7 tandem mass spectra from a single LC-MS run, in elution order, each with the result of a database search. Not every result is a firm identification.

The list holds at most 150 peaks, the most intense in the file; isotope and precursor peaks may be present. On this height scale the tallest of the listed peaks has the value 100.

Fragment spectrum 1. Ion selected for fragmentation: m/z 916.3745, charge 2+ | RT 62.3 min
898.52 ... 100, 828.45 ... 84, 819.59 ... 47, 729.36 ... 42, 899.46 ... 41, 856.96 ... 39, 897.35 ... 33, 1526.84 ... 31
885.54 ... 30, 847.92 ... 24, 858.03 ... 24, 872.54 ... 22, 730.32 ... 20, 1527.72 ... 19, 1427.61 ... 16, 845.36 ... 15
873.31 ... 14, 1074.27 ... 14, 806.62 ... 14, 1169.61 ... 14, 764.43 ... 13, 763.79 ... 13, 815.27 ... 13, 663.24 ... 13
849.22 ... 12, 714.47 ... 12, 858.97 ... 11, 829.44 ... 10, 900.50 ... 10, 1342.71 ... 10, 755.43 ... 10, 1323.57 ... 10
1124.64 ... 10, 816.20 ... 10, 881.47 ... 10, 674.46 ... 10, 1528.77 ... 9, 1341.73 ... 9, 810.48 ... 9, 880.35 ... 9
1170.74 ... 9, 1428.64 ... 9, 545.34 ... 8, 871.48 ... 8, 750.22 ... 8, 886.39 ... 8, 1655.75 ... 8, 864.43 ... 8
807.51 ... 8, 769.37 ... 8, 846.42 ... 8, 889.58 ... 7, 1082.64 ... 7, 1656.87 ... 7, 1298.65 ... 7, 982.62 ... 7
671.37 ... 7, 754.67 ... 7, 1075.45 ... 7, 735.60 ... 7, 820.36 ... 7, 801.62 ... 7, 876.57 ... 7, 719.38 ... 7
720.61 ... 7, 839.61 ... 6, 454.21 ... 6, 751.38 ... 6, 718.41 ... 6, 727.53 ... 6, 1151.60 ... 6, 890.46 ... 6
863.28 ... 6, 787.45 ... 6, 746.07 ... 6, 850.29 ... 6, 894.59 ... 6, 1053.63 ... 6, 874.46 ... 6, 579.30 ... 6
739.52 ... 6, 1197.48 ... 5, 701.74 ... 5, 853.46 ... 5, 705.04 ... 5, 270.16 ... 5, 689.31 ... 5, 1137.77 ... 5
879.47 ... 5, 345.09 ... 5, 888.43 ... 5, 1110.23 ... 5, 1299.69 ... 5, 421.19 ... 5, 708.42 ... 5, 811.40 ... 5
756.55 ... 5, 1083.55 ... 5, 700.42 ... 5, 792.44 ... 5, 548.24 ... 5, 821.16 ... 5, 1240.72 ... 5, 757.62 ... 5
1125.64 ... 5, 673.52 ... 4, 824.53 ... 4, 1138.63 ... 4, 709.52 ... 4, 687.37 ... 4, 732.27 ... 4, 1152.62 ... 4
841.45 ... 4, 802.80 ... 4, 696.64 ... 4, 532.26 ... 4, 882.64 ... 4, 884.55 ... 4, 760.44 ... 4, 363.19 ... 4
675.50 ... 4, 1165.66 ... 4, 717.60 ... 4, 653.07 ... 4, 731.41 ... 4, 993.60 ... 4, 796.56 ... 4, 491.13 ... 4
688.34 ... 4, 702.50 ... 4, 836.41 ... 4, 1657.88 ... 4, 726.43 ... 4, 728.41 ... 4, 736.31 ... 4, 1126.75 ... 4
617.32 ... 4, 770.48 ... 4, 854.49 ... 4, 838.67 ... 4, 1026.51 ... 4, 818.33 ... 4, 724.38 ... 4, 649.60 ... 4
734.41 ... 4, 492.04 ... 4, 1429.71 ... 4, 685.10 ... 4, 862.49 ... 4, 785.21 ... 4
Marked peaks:
ion	m/z
y_7	734.41
y_8 +H	871.48
y_11 +GGP	1082.64
y_12 +S	1169.61
y_14 +GD	1341.73
y_16^2+ +C(cam)Q	815.27
b_3 +DSC(cam)	363.19
b_4 +Q	491.13
b_5 +G	548.24
b_6 +D	663.24
b_7 +S	750.22
b_9 +GG	864.43
b_12 +PHV	1197.48
b_13 +T	1298.65
b_14 +E	1427.61
b_14^2+	714.47
b_15 +V	1526.84
b_16 +E	1655.75
b_16^2+	828.45
b_17^2+ +G	856.96
y_6-H2O	617.32
y_8-H2O	853.46
y_12-H2O	1151.60
y_14-H2O	1323.57
y_16-H2O^2+	806.62
b_3-H2O	345.09
b_7-H2O	732.27
b_16-H2O^2+	819.59
y_8-H2O isotope	854.49
y_11 isotope	1083.55
y_12-H2O isotope	1152.62
y_12 isotope	1170.74
b_13 isotope	1299.69
b_14 isotope	1428.64
b_15 isotope	1527.72
b_16 isotope	1656.87
Best match: DSC(cam)QGDSGGPHVTEVEGT 0.99
Modified residues: carbamidomethylation on C3; Order not fixed by the main ion series: D1-S2

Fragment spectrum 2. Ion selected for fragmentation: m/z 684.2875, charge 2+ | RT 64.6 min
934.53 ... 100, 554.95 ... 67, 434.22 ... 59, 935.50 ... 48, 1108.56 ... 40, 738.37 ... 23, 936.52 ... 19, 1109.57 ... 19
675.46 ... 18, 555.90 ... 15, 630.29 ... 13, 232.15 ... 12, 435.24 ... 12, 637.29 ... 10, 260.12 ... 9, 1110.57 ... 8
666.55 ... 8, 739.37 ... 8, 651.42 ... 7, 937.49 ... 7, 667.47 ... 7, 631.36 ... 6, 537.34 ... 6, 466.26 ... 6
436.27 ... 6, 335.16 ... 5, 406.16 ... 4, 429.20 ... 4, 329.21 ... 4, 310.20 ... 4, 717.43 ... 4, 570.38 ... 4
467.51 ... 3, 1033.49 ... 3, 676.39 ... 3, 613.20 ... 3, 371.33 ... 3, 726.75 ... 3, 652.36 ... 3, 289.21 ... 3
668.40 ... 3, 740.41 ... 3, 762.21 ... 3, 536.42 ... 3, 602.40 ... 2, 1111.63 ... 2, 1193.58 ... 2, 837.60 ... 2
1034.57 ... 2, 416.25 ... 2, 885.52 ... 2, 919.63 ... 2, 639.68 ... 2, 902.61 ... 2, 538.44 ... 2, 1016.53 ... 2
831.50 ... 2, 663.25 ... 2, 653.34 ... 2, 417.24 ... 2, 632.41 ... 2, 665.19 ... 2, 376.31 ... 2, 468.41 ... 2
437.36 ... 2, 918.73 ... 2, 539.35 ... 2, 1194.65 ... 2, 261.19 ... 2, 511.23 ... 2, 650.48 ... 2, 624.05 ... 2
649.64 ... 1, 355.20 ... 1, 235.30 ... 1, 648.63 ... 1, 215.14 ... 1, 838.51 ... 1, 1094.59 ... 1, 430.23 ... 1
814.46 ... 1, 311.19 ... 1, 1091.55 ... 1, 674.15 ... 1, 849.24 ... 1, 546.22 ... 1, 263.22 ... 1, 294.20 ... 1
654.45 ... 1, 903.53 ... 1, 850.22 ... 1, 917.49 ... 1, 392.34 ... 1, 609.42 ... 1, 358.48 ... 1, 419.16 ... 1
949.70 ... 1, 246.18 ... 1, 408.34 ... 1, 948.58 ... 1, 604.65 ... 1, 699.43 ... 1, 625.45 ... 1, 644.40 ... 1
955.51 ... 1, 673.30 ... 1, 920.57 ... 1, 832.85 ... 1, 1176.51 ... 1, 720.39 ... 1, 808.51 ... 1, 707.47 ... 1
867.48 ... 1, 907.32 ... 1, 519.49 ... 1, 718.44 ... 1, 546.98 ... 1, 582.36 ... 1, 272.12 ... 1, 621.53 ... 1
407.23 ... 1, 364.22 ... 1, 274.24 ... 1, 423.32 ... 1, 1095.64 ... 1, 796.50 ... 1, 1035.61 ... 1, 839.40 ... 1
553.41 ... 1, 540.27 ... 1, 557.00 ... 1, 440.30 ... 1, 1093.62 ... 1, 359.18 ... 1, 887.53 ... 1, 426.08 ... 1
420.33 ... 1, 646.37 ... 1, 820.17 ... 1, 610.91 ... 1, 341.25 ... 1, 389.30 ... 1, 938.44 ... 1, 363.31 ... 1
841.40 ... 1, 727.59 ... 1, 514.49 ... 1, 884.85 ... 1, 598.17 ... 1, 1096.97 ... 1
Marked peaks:
ion	m/z
y_2 +C(cam)R	335.16
y_3 +M	466.26
y_4 +A	537.34
y_5 +N	651.42
y_6 +S	738.37
y_8 +PV	934.53
y_9 +C(pam)	1108.56
y_9^2+	554.95
b_2 +C(cam)V	260.12
b_3 +C(pam)	434.22
b_5 +PV	630.29
b_6 +S	717.43
b_9 +NAM	1033.49
b_10 +C(cam)	1193.58
b_3-H2O	416.25
b_8-NH3	885.52
a_2	232.15
a_3	406.16
a_5	602.40
precursor-H2O^2+	675.46
b_3 isotope	435.24
y_4 isotope	538.44
b_5 isotope	631.36
y_5 isotope	652.36
b_6 isotope	718.44
y_6 isotope	739.37
y_8 isotope	935.50
b_9 isotope	1034.57
y_9 isotope	1109.57
b_10 isotope	1194.65
Best match: C(cam)VC(pam)PVSNAMC(cam)R 0.90
Modified residues: carbamidomethylation on C1, propionamide on C3 and carbamidomethylation on C10; Order not fixed by the main ion series: C1-V2, P4-V5

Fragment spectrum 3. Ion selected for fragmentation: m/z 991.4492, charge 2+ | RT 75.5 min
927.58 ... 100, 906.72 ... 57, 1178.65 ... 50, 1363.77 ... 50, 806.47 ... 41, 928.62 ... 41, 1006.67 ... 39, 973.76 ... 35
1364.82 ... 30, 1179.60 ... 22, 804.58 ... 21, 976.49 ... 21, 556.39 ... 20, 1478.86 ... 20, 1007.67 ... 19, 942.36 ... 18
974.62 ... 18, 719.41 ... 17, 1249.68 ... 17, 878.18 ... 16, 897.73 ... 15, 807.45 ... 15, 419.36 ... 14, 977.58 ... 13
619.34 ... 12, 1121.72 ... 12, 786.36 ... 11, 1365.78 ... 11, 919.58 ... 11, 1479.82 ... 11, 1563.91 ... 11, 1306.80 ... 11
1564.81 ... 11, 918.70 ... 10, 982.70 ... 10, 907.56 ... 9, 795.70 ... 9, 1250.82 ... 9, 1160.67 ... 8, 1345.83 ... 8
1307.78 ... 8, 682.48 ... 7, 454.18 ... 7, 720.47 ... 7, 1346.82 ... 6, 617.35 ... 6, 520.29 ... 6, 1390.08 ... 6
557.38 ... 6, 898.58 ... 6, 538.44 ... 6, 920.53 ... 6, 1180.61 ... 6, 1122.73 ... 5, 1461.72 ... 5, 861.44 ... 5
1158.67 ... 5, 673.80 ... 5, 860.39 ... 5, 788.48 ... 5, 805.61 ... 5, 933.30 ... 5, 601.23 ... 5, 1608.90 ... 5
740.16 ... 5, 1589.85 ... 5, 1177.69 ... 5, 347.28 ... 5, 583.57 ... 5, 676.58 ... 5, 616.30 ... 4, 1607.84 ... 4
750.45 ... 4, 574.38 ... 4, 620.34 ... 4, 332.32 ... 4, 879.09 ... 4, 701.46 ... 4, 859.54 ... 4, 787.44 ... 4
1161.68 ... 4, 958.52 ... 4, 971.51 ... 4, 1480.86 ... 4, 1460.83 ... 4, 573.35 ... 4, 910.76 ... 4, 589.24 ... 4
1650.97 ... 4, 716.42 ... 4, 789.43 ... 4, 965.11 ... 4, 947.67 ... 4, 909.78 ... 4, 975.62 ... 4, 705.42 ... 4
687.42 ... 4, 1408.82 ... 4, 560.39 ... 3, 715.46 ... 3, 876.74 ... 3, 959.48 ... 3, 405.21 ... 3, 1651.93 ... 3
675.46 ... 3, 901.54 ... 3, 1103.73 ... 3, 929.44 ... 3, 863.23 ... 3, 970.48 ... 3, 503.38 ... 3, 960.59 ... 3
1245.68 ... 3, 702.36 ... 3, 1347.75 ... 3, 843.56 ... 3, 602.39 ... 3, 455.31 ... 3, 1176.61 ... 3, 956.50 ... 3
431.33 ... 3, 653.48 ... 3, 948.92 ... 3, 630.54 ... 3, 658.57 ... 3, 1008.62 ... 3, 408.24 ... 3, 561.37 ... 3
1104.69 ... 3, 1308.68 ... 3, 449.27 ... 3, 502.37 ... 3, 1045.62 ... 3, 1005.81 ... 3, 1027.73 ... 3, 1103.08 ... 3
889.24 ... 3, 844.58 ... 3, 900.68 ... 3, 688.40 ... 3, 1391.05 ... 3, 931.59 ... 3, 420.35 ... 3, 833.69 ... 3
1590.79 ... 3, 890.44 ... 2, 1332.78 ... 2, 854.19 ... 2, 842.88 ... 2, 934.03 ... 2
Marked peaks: none
Best match: no peptide assigned

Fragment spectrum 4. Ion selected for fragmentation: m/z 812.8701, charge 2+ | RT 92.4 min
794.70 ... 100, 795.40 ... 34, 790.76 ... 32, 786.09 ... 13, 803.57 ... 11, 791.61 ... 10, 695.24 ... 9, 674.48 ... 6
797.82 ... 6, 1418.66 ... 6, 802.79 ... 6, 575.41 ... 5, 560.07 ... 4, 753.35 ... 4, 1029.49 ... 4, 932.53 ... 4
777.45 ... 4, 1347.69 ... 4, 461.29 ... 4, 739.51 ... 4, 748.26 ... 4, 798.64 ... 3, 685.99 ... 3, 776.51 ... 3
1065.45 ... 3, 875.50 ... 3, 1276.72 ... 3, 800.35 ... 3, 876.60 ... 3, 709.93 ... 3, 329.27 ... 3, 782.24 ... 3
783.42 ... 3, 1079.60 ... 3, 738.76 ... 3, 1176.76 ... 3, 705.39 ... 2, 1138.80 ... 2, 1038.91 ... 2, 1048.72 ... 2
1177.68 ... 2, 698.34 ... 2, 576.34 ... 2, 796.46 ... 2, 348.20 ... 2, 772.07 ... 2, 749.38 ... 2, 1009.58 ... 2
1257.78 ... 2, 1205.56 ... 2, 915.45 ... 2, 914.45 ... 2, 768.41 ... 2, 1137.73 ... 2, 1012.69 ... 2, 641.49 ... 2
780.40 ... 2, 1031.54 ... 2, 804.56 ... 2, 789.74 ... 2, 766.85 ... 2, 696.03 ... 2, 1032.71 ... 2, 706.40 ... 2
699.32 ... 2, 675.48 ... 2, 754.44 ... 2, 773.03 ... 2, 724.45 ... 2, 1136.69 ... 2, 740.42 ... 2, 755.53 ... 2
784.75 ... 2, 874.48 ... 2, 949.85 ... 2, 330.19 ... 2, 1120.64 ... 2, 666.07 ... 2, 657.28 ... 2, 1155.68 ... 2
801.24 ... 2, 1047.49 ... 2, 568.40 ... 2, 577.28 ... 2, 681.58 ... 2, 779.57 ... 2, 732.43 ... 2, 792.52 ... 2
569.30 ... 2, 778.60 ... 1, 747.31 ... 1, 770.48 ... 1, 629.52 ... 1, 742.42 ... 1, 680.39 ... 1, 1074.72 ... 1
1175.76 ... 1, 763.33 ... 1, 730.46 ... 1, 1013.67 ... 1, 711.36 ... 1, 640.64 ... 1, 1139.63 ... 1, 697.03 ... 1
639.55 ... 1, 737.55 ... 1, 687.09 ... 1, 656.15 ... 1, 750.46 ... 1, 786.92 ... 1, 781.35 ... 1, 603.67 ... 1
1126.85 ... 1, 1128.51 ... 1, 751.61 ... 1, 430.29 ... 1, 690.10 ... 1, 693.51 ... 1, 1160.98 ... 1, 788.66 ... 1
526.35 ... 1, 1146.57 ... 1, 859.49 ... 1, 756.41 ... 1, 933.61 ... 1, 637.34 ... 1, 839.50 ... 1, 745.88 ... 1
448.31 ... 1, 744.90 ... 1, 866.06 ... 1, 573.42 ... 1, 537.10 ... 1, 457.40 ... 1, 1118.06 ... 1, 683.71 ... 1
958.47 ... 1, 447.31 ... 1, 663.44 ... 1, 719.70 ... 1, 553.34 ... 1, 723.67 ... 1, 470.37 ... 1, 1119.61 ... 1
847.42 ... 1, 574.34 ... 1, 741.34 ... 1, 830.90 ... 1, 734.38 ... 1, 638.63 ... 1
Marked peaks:
ion	m/z
y_11	1065.45
b_4	461.29
b_6 +VN	674.48
b_7 +E	803.57
b_8 +E	932.53
b_11 +GSE	1205.56
b_12 +A	1276.72
b_13 +A	1347.69
b_14 +A	1418.66
b_8-H2O	914.45
b_8-NH3	915.45
b_6 isotope	675.48
b_7 isotope	804.56
b_8 isotope	933.61
Best match: AFLEVNEEGSEAAAST 0.90
Modified residues: none; Order not fixed by the main ion series: A1-E4, G9-E11, S15-T16

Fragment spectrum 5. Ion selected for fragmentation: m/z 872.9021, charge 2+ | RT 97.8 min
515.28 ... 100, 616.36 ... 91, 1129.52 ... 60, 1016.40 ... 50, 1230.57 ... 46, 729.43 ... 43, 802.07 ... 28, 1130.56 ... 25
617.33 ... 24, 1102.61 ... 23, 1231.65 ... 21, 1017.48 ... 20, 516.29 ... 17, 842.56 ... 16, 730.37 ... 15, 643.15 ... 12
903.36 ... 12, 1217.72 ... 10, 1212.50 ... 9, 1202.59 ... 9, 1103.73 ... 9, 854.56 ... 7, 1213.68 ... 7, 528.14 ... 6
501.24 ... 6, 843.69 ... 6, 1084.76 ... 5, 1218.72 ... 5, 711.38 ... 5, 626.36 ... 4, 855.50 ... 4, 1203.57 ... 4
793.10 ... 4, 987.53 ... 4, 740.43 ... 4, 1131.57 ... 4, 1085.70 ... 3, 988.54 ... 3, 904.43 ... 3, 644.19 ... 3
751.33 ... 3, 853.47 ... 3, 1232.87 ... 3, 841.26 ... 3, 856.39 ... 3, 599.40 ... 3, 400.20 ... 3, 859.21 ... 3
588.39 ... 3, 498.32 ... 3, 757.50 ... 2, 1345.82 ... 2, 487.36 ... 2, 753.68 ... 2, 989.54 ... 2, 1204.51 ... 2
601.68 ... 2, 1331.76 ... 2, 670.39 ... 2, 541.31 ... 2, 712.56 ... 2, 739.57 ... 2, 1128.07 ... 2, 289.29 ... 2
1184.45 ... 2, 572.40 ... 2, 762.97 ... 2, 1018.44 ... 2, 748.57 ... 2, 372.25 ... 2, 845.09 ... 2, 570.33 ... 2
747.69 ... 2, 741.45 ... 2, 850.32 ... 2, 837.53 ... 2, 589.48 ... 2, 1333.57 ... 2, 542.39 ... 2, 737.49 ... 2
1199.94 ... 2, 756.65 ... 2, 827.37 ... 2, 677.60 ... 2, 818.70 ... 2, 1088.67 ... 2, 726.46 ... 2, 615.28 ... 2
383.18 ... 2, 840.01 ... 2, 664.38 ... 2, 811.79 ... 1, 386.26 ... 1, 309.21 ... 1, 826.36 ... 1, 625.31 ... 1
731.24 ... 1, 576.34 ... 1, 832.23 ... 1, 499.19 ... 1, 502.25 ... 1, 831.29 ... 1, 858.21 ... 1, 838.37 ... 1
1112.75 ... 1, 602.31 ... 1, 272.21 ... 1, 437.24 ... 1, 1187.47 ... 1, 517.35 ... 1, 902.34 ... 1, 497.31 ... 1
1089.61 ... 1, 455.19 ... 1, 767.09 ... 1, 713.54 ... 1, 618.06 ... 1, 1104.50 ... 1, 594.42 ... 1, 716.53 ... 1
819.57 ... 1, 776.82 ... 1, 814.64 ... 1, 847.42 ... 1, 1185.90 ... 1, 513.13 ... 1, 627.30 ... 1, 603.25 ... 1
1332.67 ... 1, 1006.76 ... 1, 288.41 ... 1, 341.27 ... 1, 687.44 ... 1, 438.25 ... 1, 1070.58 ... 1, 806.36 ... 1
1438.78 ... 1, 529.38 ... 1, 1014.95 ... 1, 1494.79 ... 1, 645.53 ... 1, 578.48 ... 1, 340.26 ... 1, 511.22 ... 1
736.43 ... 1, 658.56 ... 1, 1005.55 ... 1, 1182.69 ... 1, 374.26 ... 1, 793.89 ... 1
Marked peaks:
ion	m/z
y_4	515.28
y_5 +T	616.36
y_6 +L	729.43
y_7 +I	842.56
y_9 +PY	1102.61
y_10 +D	1217.72
y_11 +Q	1345.82
y_13^2+ +PC(cam)	802.07
b_4	528.14
b_5 +D	643.15
b_6 +P	740.43
b_7 +Y	903.36
b_8 +I	1016.40
b_9 +L	1129.52
b_10 +T	1230.57
y_4-NH3	498.32
y_5-NH3	599.40
y_6-H2O	711.38
y_8-H2O	987.53
b_5-NH3	626.36
b_10-H2O	1212.50
a_10	1202.59
y_4 isotope	516.29
y_5 isotope	617.33
b_5-NH3 isotope	627.30
b_5 isotope	644.19
y_6-H2O isotope	712.56
y_6 isotope	730.37
b_6 isotope	741.45
y_7 isotope	843.69
b_7 isotope	904.43
b_8 isotope	1017.48
y_9 isotope	1103.73
b_9 isotope	1130.56
y_10 isotope	1218.72
b_10 isotope	1231.65
Best match: (fo)-NPC(cam)QDPYILTPENR 0.90
Modified residues: formylation on the N-terminus and carbamidomethylation on C3; Order not fixed by the main ion series: P2-C3, P11-R14

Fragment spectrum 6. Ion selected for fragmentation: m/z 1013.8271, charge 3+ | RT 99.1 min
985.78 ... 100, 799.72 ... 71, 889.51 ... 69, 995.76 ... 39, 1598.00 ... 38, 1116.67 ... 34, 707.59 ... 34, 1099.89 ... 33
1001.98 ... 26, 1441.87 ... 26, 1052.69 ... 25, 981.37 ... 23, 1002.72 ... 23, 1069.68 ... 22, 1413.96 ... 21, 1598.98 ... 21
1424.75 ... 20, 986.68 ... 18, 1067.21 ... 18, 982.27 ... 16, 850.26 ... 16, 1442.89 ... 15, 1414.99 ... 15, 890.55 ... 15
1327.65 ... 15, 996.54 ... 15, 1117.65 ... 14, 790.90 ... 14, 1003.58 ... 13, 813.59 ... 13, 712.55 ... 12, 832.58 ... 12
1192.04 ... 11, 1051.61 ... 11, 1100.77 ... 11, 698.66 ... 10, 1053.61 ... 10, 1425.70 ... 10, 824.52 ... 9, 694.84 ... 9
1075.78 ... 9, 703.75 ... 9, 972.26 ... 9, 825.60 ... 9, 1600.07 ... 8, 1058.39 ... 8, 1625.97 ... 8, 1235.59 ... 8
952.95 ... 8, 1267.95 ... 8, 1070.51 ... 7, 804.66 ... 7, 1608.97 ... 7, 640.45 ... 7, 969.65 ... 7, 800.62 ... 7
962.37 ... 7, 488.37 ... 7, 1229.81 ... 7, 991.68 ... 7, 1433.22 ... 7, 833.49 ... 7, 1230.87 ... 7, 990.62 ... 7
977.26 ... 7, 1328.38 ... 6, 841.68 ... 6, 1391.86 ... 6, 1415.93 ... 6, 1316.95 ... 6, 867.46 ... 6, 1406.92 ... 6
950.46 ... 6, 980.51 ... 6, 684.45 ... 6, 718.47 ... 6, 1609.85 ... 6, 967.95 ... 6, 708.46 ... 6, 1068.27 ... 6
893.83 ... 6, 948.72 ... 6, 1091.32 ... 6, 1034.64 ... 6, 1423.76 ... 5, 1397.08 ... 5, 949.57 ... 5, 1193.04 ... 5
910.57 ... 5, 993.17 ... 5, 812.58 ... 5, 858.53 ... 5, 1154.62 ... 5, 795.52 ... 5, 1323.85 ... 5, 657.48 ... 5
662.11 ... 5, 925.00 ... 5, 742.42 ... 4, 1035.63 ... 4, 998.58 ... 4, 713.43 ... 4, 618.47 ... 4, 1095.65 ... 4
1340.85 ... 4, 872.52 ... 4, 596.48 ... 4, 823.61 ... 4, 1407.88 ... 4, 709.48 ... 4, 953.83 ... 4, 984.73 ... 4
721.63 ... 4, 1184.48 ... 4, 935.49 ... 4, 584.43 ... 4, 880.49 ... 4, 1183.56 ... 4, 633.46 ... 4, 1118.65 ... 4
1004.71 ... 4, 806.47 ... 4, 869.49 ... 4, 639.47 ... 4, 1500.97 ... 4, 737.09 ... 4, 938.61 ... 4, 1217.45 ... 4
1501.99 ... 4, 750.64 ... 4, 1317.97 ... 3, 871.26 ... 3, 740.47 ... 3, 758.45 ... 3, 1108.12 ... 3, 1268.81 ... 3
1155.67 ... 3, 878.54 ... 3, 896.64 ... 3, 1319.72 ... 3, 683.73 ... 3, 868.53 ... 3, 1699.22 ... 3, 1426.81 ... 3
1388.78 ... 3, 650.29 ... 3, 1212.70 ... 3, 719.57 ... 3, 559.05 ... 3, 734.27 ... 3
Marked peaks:
ion	m/z
y_4	488.37
y_6 +TE	718.47
y_7 +N	832.58
y_8 +G	889.51
y_9 +L	1002.72
y_15^2+	799.72
y_21^2+	1099.89
y_23^2+ +PS	1192.04
y_26^2+ +PSS	1327.65
y_27^2+ +K	1391.86
b_6	657.48
b_9 +PSP	938.61
b_10 +M	1069.68
b_13 +PSS	1340.85
b_14 +T	1441.87
b_16 +PS	1625.97
b_6-H2O	639.47
b_6-NH3	640.45
b_8-H2O	823.61
b_8-NH3	824.52
b_10-NH3	1052.69
b_14-H2O^2+	712.55
b_21-H2O^2+	1067.21
b_16^2+ or a_8	813.59
b_10-H2O or y_20^2+	1051.61
y_6 isotope	719.57
y_7 isotope	833.49
y_8 isotope	890.55
y_9 isotope	1003.58
b_10-NH3 isotope	1053.61
b_10 isotope	1070.51
b_14 isotope	1442.89
Best match: QEKPSSPSPMPSSTPSPSLN(deam)LGNTEEAIR 0.40 or QEKPSSPSPMPSSTPSPSLNLGN(deam)TEEAIR 0.25 or QEKPSSPSPMPSSTPSPSLNLGNTEEAIR via the M+1 peak 0.10

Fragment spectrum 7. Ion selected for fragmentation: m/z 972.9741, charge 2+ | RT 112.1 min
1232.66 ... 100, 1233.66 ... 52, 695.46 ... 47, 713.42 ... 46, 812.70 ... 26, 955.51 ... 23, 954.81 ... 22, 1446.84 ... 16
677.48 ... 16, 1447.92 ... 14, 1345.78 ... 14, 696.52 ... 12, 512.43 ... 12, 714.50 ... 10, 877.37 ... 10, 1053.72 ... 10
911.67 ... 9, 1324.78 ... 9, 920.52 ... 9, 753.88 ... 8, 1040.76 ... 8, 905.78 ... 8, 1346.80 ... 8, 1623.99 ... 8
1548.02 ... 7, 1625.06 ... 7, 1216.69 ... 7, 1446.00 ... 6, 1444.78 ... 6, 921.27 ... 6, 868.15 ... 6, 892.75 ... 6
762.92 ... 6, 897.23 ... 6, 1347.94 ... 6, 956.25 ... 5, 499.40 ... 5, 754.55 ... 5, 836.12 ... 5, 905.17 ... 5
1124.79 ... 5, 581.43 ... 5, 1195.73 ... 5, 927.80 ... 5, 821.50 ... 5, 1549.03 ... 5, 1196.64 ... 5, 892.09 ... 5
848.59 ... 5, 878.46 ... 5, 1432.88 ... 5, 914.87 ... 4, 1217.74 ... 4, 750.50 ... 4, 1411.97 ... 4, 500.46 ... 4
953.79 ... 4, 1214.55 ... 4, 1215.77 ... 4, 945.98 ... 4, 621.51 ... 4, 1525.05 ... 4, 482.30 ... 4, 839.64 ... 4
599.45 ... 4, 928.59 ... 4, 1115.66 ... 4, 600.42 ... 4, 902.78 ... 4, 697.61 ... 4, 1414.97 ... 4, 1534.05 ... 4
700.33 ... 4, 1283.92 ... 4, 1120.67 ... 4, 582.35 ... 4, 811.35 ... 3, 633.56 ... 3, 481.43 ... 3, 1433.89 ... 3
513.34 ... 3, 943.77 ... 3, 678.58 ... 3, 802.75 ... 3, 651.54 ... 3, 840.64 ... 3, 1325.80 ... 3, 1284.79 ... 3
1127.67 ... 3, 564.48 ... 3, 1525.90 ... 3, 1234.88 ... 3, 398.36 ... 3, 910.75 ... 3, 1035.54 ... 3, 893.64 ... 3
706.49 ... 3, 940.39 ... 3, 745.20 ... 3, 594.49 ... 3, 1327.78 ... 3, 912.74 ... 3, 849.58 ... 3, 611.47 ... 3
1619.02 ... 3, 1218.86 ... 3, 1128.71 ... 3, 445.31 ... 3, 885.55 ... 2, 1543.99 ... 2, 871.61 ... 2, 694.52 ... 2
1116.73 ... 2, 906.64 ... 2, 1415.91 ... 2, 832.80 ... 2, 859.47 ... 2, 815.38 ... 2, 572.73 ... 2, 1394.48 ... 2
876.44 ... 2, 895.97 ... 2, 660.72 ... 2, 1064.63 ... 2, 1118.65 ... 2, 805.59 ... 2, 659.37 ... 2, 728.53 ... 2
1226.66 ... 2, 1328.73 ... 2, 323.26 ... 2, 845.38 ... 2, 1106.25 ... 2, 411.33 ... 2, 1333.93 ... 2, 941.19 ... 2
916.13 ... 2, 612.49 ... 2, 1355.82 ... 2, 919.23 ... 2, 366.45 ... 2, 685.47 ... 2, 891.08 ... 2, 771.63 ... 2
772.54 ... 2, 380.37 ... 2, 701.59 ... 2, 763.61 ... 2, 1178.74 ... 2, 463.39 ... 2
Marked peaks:
ion	m/z
y_6	621.51
y_7 +E	750.50
y_8 +A	821.50
y_13	1232.66
y_14 +L	1345.78
y_15 +T	1446.84
b_5	398.36
b_6 +T	499.40
b_8 +TL	713.42
b_12	1053.72
b_14 +AA	1195.73
b_15 +E	1324.78
b_18 +SLV	1623.99
y_14-H2O	1327.78
b_6-H2O	481.43
b_8-H2O	695.46
b_12-H2O	1035.54
b_8-H2O isotope	696.52
b_8 isotope	714.50
y_13 isotope	1233.66
b_15 isotope	1325.80
y_14-H2O isotope	1328.73
y_14 isotope	1346.80
y_15 isotope	1447.92
b_18 isotope	1625.06
Best match: TGPAATTLPDGAAAESLVESS 0.99
Modified residues: none; Order not fixed by the main ion series: T1-A5, P9-A12, S16-V18, E19-S21

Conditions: Sample species: Homo sapiens. Sample conditions: material: carotid atherosclerotic plaque tissue; clinical group: carotid atherosclerosis; method: SDS-PAGE in-gel tryptic digest, label-free LC-MS/MS; fraction: gel band 9. Proteolysis was carried out with trypsin. The experiment used CID for fragmentation. MS2 resolution: low (0.5 m/z tolerance).